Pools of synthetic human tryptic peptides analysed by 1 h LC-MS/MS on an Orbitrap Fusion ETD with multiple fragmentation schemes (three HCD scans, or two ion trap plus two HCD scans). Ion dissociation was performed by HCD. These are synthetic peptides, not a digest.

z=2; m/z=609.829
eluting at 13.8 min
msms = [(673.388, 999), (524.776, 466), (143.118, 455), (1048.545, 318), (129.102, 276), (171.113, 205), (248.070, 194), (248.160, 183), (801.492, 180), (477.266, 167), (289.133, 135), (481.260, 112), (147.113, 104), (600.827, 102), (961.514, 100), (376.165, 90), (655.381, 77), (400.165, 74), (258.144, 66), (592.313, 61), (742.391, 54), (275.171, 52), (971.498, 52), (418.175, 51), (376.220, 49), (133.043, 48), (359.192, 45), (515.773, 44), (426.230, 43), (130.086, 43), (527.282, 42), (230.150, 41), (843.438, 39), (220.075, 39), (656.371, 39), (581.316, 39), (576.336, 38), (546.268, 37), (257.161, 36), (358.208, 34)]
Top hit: GISC(+57.02)KPVTQTK
Probability correct: 0.99
Elemental formula: C51H91N15O17S
Calculated monoisotopic mass: 1217.6438 Da
Backbone bonds with an ion: 10 of 10
Measured neutral mass: 1217.643 Da
Residues whose order the peaks leave open: none
Ion assignments: 673.388 -> y6 | 524.776 -> y9²⁺ | 143.118 -> a2 | 1048.545 -> y9 | 129.102 -> y1-H2O | 171.113 -> b2 | 248.070 -> internal SC(+57.02) | 248.160 -> y2 | 477.266 -> y4 | 289.133 -> internal C(+57.02)K | 481.260 -> y8²⁺ | 147.113 -> y1 | 600.827 -> p-H2O²⁺ | 961.514 -> y8 | 376.165 -> internal SC(+57.02)K | 655.381 -> y6-H2O | 400.165 -> b4-H2O | 258.144 -> b3 | 742.391 -> b7 | 971.498 -> b9 | 418.175 -> b4 | 376.220 -> y3 | 133.043 -> imm C(cam) | 359.192 -> y3-NH3 | 515.773 -> y9-H2O²⁺ | 130.086 -> y1-NH3 | 527.282 -> internal PVTQT | 230.150 -> a3 | 843.438 -> b8 | 220.075 -> internal SC(+57.02)-CO | 581.316 -> y10²⁺ | 576.336 -> y5 | 546.268 -> b5 | 358.208 -> y3-H2O